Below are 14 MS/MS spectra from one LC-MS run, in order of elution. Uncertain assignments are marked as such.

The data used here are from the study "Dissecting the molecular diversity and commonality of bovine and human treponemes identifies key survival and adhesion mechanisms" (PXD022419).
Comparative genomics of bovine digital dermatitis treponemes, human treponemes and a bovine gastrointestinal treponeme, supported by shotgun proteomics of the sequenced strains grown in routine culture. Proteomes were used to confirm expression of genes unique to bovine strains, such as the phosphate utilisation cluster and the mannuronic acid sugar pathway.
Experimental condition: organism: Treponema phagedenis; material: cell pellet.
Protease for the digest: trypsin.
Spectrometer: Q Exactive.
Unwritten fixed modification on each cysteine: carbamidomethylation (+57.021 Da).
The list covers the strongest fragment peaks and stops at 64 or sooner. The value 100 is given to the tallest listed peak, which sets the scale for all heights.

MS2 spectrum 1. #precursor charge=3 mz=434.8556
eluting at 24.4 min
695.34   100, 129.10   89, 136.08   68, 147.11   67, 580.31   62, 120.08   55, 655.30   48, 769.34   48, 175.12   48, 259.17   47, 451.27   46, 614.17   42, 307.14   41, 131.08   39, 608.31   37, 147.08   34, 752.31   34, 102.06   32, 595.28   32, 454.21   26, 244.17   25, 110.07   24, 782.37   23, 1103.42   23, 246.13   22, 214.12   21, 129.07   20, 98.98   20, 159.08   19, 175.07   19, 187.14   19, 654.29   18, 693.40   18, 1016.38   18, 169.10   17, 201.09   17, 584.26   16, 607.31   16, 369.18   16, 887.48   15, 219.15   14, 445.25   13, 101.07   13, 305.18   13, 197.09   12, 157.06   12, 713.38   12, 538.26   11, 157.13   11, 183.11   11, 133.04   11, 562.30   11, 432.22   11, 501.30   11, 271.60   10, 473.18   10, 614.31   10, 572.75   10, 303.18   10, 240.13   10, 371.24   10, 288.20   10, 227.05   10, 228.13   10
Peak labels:
| m/z | ion |
|---|---|
| 102.06 | imm(E) |
| 129.10 | y1-H2O |
| 131.08 | a2 |
| 147.11 | y1 |
| 159.08 | b2 |
| 305.18 | y3 |
| 572.75 | y12(2+) |
| 614.17 | b7 |
Peptide matches:
#1 ASASGSDALAETGK plus a calcium ion in place of two protons (+37.947 Da), site not determined, probability 0.25

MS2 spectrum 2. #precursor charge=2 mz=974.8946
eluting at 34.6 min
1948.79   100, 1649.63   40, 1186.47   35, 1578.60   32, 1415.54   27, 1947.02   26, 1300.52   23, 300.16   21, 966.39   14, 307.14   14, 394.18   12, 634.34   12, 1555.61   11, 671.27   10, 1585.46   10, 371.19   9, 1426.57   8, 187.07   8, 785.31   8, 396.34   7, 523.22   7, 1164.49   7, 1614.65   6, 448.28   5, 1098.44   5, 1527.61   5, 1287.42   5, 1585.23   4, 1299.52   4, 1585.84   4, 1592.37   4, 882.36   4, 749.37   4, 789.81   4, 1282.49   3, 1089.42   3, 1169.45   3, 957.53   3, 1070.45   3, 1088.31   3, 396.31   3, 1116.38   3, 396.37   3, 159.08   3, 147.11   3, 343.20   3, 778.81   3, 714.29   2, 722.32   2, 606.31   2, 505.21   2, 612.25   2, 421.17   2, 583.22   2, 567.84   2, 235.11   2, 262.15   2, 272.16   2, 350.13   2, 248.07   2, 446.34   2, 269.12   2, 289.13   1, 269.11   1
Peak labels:
| m/z | ion |
|---|---|
| 147.11 | y1 |
| 159.08 | a2 |
| 187.07 | b2 |
| 235.11 | int(AY) |
| 248.07 | int(SC) |
| 272.16 | a3 |
| 289.13 | y2-H2O |
| 300.16 | b3 |
| 307.14 | y2 |
| 343.20 | a4 |
| 371.19 | b4 |
| 394.18 | y3 |
| 505.21 | y4-H2O |
| 523.22 | y4 |
| 671.27 | b6 |
| 722.32 | y6 |
| 785.31 | b7 |
| 789.81 | y13(2+) |
| 882.36 | b8 |
| 966.39 | parent-NH3(2+) |
| 1070.45 | a10 |
| 1098.44 | b10 |
| 1164.49 | y10 |
| 1415.54 | y12 |
| 1426.57 | b13 |
| 1555.61 | b14 |
| 1578.60 | y13 |
| 1649.63 | y14 |
| 1948.79 | parent |
Peptide matches:
#1 GEIAYDNPSEEAQESCK + a sodium ion in place of a proton (+21.982 Da) (site open), probability 0.90
From protein: Flavodoxin (fldA, A0A0B7GTZ1)

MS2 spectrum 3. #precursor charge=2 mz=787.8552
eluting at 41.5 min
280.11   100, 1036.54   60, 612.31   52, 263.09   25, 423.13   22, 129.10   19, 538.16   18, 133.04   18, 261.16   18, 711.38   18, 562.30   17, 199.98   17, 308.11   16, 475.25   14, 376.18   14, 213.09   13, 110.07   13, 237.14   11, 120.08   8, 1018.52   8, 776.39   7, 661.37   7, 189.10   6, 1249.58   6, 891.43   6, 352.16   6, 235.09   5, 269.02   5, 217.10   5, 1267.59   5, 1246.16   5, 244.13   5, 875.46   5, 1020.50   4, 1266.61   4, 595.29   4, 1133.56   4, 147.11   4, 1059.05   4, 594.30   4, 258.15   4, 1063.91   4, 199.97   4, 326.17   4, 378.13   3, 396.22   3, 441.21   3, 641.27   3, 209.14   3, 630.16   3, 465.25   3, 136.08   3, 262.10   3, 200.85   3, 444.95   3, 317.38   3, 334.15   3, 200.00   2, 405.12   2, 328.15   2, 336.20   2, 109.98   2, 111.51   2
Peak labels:
| m/z | ion |
|---|---|
| 110.07 | imm(H) |
| 120.08 | imm(F) |
| 129.10 | y1-H2O |
| 133.04 | a1 |
| 147.11 | y1 |
| 209.14 | int(VH-CO) |
| 213.09 | int(DP) |
| 237.14 | int(VH) |
| 244.13 | y2-NH3 |
| 261.16 | y2 |
| 280.11 | a2 |
| 308.11 | b2 |
| 326.17 | int(PDI) |
| 336.20 | int(VHV) |
| 352.16 | int(HVD) |
| 376.18 | y3 |
| 378.13 | int(FDD) |
| 405.12 | b3-H2O |
| 423.13 | b3 |
| 465.25 | int(DIVH) |
| 475.25 | y4 |
| 538.16 | b4 |
| 562.30 | int(PDIVH) |
| 594.30 | y5-H2O |
| 595.29 | y5-NH3 |
| 612.31 | y5 |
| 661.37 | int(PDIVHV) |
| 711.38 | y6 |
| 1036.54 | y9 |
| 1133.56 | y10-H2O |
| 1249.58 | y11-NH3 |
| 1266.61 | y11 |
Peptide matches:
#1 CFDDPDIVHVDNK via the M+1 peak, probability 0.99
Elemental formula: C67H100N18O24S
From protein: Ribosome-binding ATPase YchF (ychF, A0A7H8VQD1)

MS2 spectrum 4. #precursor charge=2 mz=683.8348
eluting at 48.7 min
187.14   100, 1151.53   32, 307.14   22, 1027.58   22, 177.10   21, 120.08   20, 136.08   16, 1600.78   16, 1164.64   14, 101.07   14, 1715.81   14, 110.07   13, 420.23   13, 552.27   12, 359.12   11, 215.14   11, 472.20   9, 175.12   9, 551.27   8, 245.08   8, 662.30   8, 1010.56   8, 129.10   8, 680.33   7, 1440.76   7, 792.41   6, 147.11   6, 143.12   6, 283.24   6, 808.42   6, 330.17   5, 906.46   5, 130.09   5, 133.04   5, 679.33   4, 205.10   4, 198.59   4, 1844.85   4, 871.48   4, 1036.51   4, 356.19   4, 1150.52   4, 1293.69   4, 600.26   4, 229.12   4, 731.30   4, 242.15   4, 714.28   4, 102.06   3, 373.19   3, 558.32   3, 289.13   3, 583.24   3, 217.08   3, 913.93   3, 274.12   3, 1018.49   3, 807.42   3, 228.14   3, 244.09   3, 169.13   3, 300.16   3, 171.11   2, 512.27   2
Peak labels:
| m/z | ion |
|---|---|
| 101.07 | imm(Q) |
| 102.06 | imm(E) |
| 129.10 | y1-H2O |
| 130.09 | y1-NH3 |
| 133.04 | imm(C(cam)) |
| 147.11 | y1 |
| 187.14 | a2 |
| 215.14 | b2 |
| 289.13 | y2-H2O |
| 307.14 | y2 |
| 330.17 | b3 |
| 356.19 | int(NLQ) |
| 359.12 | int(DEN) |
| 373.19 | int(LQM) |
| 420.23 | y3 |
| 472.20 | int(IDEN) |
| 551.27 | y4 |
| 552.27 | y4 13C |
| 662.30 | y5-NH3 |
| 679.33 | y5 |
| 680.33 | y5 13C |
| 792.41 | y6 |
| 906.46 | y7 |
| 1150.52 | y9 |
| 1151.53 | y9 13C |
Peptide matches:
#1 TIDENLQMLCK via the M+2 peak, probability 0.99
Elemental formula: C56H97N15O20S2
From protein: DUF262 domain-containing protein (FUT82_14575, A0AAE6IVG4)

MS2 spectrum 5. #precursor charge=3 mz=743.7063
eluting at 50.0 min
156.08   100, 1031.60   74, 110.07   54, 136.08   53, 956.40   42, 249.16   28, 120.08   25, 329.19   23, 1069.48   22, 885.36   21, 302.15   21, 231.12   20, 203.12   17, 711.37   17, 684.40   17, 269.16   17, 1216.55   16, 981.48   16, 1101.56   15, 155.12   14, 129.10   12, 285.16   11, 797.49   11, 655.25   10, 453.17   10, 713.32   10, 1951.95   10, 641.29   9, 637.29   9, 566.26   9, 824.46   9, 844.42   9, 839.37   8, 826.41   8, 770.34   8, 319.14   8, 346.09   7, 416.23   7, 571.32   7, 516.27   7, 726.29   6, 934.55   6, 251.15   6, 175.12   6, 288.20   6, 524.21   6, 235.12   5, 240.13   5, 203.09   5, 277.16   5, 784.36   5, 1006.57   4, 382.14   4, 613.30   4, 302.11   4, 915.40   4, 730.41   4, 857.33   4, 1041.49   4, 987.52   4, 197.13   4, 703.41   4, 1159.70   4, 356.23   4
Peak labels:
| m/z | ion |
|---|---|
| 110.07 | imm(H) |
| 120.08 | imm(F) |
| 136.08 | imm(Y) |
| 175.12 | y1 |
| 249.16 | a2 |
| 277.16 | b2 |
| 319.14 | int(FGN) |
| 329.19 | y3 |
| 346.09 | int(DDD) |
| 571.32 | y5 |
| 684.40 | y6 |
| 703.41 | int(PHIILE) |
| 730.41 | y13(2+) |
| 797.49 | y7 |
| 934.55 | y8 |
| 1031.60 | y9 |
| 1159.70 | y10 |
| 1951.95 | y17 |
Peptide matches:
#1 YLDDDFGNEKPHIILEPGR via the M+1 peak, probability 0.99
Elemental formula: C100H150N26O32
From protein: ornithine decarboxylase (FUT82_06610, A0A0B7GQF9)

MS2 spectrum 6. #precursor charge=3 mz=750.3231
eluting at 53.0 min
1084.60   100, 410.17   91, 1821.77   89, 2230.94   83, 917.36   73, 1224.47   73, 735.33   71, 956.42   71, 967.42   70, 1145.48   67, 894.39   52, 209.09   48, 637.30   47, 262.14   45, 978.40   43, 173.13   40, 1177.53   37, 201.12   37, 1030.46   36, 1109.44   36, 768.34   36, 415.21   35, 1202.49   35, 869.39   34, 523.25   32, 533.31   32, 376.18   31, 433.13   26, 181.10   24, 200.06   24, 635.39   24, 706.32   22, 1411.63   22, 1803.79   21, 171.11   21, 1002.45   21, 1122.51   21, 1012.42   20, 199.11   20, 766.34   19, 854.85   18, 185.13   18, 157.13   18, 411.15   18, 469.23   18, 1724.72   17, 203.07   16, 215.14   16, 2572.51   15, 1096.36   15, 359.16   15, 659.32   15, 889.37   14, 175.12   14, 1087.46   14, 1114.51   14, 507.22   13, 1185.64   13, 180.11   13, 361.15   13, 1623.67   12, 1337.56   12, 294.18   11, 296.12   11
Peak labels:
| m/z | ion |
|---|---|
| 171.11 | int(PT-CO) |
| 181.10 | int(PT-H2O) |
| 199.11 | int(PT) |
| 203.07 | int(SD) |
| 209.09 | b2-NH3 |
| 262.14 | y2 |
| 296.12 | b3-NH3 |
| 359.16 | y3-NH3 |
| 376.18 | y3 |
| 410.17 | b4-H2O |
| 411.15 | b4-NH3 |
| 507.22 | b5-H2O |
| 523.25 | y4 |
| 637.30 | y5 |
| 766.34 | b8-H2O |
| 768.34 | y6 |
| 869.39 | y7 |
| 894.39 | b9-H2O |
| 956.42 | y8 |
| 1012.42 | y18(2+) |
| 1087.46 | y9 |
| 1145.48 | b11-NH3 |
| 1224.47 | y10 |
| 1337.56 | y11 |
| 1623.67 | y14 |
| 1724.72 | y15 |
| 1821.77 | y16 |
Peptide matches:
#1 QPSDPTTGQIDMSTMNFNDK and a sodium ion in place of a proton (+21.982 Da), position not fixed by the fragments, probability 0.90

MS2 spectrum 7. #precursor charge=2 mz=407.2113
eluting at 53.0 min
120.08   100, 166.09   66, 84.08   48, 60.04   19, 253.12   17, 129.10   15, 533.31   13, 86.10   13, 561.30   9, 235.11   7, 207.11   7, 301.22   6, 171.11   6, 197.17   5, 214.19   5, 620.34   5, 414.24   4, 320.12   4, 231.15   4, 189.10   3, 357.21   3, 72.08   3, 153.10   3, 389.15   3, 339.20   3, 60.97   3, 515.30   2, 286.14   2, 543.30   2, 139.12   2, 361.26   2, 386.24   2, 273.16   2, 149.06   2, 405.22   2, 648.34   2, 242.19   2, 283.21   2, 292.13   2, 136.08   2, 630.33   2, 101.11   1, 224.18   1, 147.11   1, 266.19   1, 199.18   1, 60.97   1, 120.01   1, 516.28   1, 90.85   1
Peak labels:
| m/z | ion |
|---|---|
| 60.04 | imm(S) |
| 84.08 | imm(K-NH3) |
| 86.10 | imm(L/I) |
| 101.11 | a1 |
| 120.08 | imm(F) |
| 166.09 | y1 |
| 214.19 | a2 |
| 224.18 | b2-H2O |
| 235.11 | y2-H2O |
| 242.19 | b2 |
| 253.12 | y2 |
| 286.14 | int(IDG) |
| 292.13 | int(GFS) |
| 320.12 | int(DGF) |
| 339.20 | b3-H2O |
| 357.21 | b3 |
| 386.24 | a4 |
| 414.24 | b4 |
| 533.31 | a5 |
| 543.30 | b5-H2O |
| 561.30 | b5 |
| 620.34 | a6 |
| 630.33 | b6-H2O |
| 648.34 | b6 |
Peptide matches:
#1 KIDGFSF, probability 0.98
Elemental formula: C39H56N8O11
Mass error: +1.5 ppm
From protein: Trigger factor (tig, A0AAE6M8H5)

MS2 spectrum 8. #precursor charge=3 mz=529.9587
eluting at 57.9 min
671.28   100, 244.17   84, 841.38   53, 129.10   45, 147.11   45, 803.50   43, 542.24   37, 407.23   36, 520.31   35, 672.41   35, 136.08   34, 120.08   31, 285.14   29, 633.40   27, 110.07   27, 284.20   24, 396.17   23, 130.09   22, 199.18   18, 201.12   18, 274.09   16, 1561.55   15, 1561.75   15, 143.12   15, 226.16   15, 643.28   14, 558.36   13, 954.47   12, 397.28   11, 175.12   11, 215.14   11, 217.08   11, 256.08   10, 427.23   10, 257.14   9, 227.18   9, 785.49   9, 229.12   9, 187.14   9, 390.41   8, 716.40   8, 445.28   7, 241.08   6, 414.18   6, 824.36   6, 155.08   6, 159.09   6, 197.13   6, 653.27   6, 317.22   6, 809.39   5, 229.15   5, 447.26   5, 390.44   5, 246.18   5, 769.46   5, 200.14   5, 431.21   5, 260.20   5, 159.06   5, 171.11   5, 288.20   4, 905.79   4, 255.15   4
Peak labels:
| m/z | ion |
|---|---|
| 110.07 | imm(H) |
| 120.08 | imm(F) |
| 129.10 | y1-H2O |
| 130.09 | y1-NH3 |
| 136.08 | imm(Y) |
| 143.12 | int(LG-CO) |
| 147.11 | y1 |
| 171.11 | int(LG) |
| 199.18 | int(LI-CO) |
| 226.16 | y2-H2O |
| 227.18 | int(LI) |
| 244.17 | y2 |
| 257.14 | a2 |
| 284.20 | int(LGL) |
| 285.14 | b2 |
| 396.17 | b3-H2O |
| 397.28 | int(LGLI) |
| 407.23 | y3 |
| 414.18 | b3 |
| 520.31 | y4 |
| 542.24 | b4 |
| 633.40 | y5 |
| 643.28 | a5 |
| 653.27 | b5-H2O |
| 671.28 | b5 |
| 716.40 | y12-H2O(2+) |
| 803.50 | y7 |
| 824.36 | b7-NH3 |
| 841.38 | b7 |
| 954.47 | b8 |
Peptide matches:
#1 HFEQELGLIIYPK via the M+1 peak, probability 0.99
Elemental formula: C76H115N17O20
From protein: DEAD/DEAH box helicase (FUT82_06630, A0A0B7GQG5)

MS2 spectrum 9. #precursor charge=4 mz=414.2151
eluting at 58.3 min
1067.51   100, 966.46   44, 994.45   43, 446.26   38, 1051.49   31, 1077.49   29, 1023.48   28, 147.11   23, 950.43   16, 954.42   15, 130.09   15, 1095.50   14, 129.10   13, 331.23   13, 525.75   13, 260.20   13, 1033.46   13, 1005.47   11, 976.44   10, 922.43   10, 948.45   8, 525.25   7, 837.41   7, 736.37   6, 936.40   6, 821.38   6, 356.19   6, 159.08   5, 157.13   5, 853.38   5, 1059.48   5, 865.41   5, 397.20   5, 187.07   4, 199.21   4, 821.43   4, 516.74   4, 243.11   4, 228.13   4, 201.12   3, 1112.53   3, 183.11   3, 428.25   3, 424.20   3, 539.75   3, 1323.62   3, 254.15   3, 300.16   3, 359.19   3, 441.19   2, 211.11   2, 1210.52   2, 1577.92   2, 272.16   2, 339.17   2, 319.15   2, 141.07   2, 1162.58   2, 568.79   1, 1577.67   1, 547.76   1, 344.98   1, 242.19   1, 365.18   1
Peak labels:
| m/z | ion |
|---|---|
| 129.10 | y1-H2O |
| 130.09 | y1-NH3 |
| 147.11 | y1 |
| 211.11 | b2-NH3 |
| 228.13 | b2 |
| 242.19 | y2-H2O |
| 254.15 | int(IGT-H2O) |
| 260.20 | y2 |
| 272.16 | int(IGT) |
| 300.16 | int(IDA) |
| 331.23 | y3 |
| 339.17 | b3-NH3 |
| 356.19 | b3 |
| 359.19 | int(GTVT) |
| 428.25 | y4-H2O |
| 446.26 | y4 |
| 966.46 | a9 |
| 976.44 | b9-H2O |
| 994.45 | b9 |
| 1067.51 | a10 |
| 1077.49 | b10-H2O |
| 1095.50 | b10 |
| 1323.62 | b12 |
Peptide matches:
#1 LNQIGTVTETIDAIK plus a calcium ion in place of two protons (+37.947 Da), site not determined, probability 0.90
From protein: Enolase (eno, A0AAE6M6D2)

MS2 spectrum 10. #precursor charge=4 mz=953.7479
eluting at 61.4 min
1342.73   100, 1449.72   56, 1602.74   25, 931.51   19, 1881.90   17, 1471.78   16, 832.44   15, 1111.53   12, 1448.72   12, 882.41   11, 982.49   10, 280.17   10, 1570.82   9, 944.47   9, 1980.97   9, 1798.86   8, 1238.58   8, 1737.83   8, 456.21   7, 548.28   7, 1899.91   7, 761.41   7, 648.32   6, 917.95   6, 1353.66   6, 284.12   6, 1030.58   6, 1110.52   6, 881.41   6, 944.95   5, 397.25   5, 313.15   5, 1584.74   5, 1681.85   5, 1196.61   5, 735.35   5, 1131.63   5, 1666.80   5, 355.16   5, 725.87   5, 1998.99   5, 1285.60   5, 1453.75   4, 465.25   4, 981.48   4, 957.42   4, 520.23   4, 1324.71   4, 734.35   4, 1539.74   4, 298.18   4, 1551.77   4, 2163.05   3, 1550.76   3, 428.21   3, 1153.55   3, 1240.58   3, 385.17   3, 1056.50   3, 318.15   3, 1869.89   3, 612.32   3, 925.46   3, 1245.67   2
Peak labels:
| m/z | ion |
|---|---|
| 280.17 | int(PVT-H2O) |
| 298.18 | int(PVT) |
| 313.15 | int(PNT) |
| 318.15 | b3 |
| 397.25 | int(PVTV) |
| 520.23 | y4 |
| 648.32 | y5 |
| 761.41 | y6 |
| 832.44 | y7 |
| 931.51 | y8 |
| 1030.58 | y9 |
| 1131.63 | y10 |
| 1245.67 | y11 |
| 1324.71 | y12-H2O |
| 1342.73 | y12 |
| 1453.75 | y13-H2O |
| 1471.78 | y13 |
| 1570.82 | y14 |
| 1584.74 | b14-H2O |
| 1602.74 | b14 |
| 1798.86 | b16 |
| 1881.90 | b17-H2O |
| 1899.91 | b17 |
| 1980.97 | b18-H2O |
| 1998.99 | b18 |
Peptide matches:
#1 IGM[Oxidation]TQVFNEQGHLMPVTVIQVEPNTVVALKDEEK via the M+2 peak, probability 0.60
#2 IGMTQVFNEQGHLM[Oxidation]PVTVIQVEPNTVVALKDEEK via the M+2 peak, probability 0.25
The site of the modification is ambiguous.
From protein: Large ribosomal subunit protein uL3 (rplC, A0A0B7H2S9)

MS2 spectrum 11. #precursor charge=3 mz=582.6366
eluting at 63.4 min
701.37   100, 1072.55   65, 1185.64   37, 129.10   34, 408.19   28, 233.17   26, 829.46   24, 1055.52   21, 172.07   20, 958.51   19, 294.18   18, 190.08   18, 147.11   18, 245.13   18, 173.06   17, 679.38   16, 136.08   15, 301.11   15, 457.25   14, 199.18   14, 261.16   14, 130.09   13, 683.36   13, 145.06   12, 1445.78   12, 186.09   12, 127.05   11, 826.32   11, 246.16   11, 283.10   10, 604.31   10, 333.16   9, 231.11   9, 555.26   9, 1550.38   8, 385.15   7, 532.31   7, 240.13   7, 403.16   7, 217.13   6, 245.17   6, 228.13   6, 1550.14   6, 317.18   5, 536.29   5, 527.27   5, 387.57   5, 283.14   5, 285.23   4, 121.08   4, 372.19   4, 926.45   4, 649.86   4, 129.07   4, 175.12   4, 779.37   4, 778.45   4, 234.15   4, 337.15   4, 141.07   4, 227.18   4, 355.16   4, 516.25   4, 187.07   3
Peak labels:
| m/z | ion |
|---|---|
| 129.10 | y1-H2O |
| 130.09 | y1-NH3 |
| 136.08 | imm(Y) |
| 145.06 | a2 |
| 147.11 | y1 |
| 173.06 | b2 |
| 186.09 | int(GQ) |
| 199.18 | int(LI-CO) |
| 217.13 | int(PF-CO) |
| 227.18 | int(LI) |
| 228.13 | int(IN) |
| 233.17 | int(FL-CO) |
| 245.13 | int(PF) |
| 261.16 | int(FL) |
| 283.10 | b3-H2O |
| 294.18 | y2 |
| 301.11 | b3 |
| 333.16 | int(GQF) |
| 372.19 | int(NEK) |
| 408.19 | int(PFY) |
| 457.25 | y3 |
| 536.29 | int(KPFY) |
| 555.26 | int(PFYF) |
| 604.31 | y4 |
| 649.86 | y10(2+) |
| 701.37 | y5 |
| 829.46 | y6 |
| 958.51 | y7 |
| 1055.52 | y8-NH3 |
| 1072.55 | y8 |
| 1185.64 | y9 |
| 1445.78 | y11 |
Peptide matches:
#1 N[Deamidated]GQFLINEKPFYFK, probability 0.95
#2 NGQ[Deamidated]FLINEKPFYFK, probability 0.05
The site of the modification is ambiguous.
Elemental formula: C85H120N18O22
Mass error: +3.2 ppm
From protein: Beta-glucuronidase (uidA, A0AAE6IRN6)

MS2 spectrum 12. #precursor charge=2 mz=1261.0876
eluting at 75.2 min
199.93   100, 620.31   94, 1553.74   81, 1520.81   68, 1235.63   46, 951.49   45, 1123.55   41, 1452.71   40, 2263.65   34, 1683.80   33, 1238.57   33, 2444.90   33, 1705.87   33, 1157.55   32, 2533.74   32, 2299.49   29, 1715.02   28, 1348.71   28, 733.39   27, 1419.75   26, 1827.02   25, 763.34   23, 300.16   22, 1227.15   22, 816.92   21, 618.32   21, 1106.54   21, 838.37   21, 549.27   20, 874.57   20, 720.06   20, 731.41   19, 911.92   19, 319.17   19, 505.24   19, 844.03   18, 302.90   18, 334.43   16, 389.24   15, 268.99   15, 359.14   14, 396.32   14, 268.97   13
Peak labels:
| m/z | ion |
|---|---|
| 359.14 | b4-H2O |
| 389.24 | y3 |
| 549.27 | y4 |
| 620.31 | y5 |
| 733.39 | y6 |
| 838.37 | b8 |
| 1123.55 | y9 |
| 1238.57 | y10 |
| 1452.71 | y12 |
| 1553.74 | y13 |
Peptide matches:
#1 SMTGYANLETTIDNFEIACEIK via the M+1 peak, probability 0.90
Elemental formula: C108H170N26O39S2
From protein: YicC family protein (FUT82_03160, A0A0B7GYT1)

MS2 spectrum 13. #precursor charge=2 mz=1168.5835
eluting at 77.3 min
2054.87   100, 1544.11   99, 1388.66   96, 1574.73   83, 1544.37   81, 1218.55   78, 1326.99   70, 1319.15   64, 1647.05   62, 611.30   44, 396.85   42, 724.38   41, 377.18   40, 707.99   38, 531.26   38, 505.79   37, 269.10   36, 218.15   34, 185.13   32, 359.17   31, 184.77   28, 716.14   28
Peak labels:
| m/z | ion |
|---|---|
| 185.13 | b2 |
| 218.15 | y2 |
| 377.18 | int(ATFG) |
| 611.30 | y5 |
| 724.38 | y6 |
| 1218.55 | y10 |
| 1388.66 | y12 |
| 1574.73 | y13 |
Peptide matches:
#1 IATFGTAVWGIYTDDIYETAK via the M+1 peak, probability 0.90
Elemental formula: C109H159N23O34
From protein: Iron-containing alcohol dehydrogenase (bdhA, A0A0B7GZQ6)

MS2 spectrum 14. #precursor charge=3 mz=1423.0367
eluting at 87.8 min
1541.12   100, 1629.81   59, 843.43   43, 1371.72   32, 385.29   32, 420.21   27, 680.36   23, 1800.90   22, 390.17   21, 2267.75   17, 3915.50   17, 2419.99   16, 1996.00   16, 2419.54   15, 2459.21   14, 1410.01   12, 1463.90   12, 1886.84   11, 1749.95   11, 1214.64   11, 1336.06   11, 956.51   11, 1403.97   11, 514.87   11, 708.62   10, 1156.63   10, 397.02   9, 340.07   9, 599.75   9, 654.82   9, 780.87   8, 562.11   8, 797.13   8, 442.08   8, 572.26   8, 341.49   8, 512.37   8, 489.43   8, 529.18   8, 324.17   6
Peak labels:
| m/z | ion |
|---|---|
| 390.17 | int(PEY) |
| 420.21 | y4 |
| 680.36 | y6 |
| 843.43 | y7 |
| 956.51 | y8 |
| 1156.63 | y10 |
| 1371.72 | y13 |
| 1629.81 | b15 |
| 1800.90 | y17 |
Peptide matches:
#1 MQQKPDGSVTLTELTPEYYSPVSDVQSAGSLLYFLSEGK via the M+2 peak, probability 0.60